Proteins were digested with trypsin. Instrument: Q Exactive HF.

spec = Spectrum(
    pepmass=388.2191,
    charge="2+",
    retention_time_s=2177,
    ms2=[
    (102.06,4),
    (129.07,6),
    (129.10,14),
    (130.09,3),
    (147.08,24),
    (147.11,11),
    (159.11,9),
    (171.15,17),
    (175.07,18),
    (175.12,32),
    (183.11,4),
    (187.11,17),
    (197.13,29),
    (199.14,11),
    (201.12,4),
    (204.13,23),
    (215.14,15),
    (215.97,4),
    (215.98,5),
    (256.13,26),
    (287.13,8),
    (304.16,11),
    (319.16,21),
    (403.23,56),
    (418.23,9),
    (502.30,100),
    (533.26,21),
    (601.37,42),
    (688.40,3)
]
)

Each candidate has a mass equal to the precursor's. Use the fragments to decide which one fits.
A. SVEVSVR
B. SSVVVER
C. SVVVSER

Answer: B
The counts of b and y ions that match are 3 for A, 7 for B and 4 for C.

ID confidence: 0.99
Matched peaks:
175.12: y1
304.16: y2
403.23: y3
502.30: y4
601.37: y5
688.40: y6
175.07: b2
287.13: y2-NH3
256.13: b3-H2O
147.08: a2
159.11: internal SV-CO
171.15: internal VV-CO
187.11: internal SV
199.14: internal VV
102.06: imm(E)